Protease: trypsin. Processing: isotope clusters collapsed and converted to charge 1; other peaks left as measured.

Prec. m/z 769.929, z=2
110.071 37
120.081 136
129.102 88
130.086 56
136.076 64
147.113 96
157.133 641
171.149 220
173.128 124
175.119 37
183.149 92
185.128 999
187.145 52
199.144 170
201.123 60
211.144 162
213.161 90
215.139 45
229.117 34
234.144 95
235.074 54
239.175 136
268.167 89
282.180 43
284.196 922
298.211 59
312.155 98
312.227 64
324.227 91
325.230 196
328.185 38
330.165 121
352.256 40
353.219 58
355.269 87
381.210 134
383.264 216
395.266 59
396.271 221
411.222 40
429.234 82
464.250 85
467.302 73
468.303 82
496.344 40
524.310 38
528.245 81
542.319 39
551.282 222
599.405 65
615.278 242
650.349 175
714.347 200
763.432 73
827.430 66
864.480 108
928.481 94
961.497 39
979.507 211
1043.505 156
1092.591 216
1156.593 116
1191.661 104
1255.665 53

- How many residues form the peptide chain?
  Length: 14 residues.

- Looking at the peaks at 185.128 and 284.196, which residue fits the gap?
  Gap: 99.068 | Match: valine (V) | Residue mass: 99.068

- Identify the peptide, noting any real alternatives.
  AIVVLDTIVSM[Oxidation]FSK - 99%

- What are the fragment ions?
  147.113 y1, 234.144 y2, 381.210 y3, 528.245 y4, 615.278 y5, 714.347 y6, 827.430 y7, 928.481 y8, 1043.505 y9, 1156.593 y10, 1255.665 y11, 185.128 b2, 284.196 b3, 383.264 b4, 496.344 b5, 129.102 y1-H2O, 130.086 y1-NH3, 464.250 y4-CH4SO, 551.282 y5-CH4SO, 650.349 y6-CH4SO, 763.432 y7-CH4SO, 864.480 y8-CH4SO, 979.507 y9-CH4SO, 1092.591 y10-CH4SO, 1191.661 y11-CH4SO, 157.133 a2, 355.269 a4, 171.149 internal VV-CO, 187.145 internal TI-CO, 199.144 internal VV, 201.123 internal LD-CO, 213.161 internal IV, 215.139 internal TI, 229.117 internal LD, 235.074 internal SM[Oxidation], 312.155 internal LDT-H2O, 312.227 internal IVV, 328.185 internal VLD, 330.165 internal LDT, 429.234 internal VLDT, 120.081 imm. F

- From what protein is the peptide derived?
  Phenylalanine--tRNA ligase beta subunit (SFRICE_016625, A0A2H1X2X4, Spodoptera frugiperda), residues 262 to 275; the same sequence is also encoded elsewhere (other genes: 1).

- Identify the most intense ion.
  m/z 185.128, ion b2, the first 2 residues (AI), charge 1+.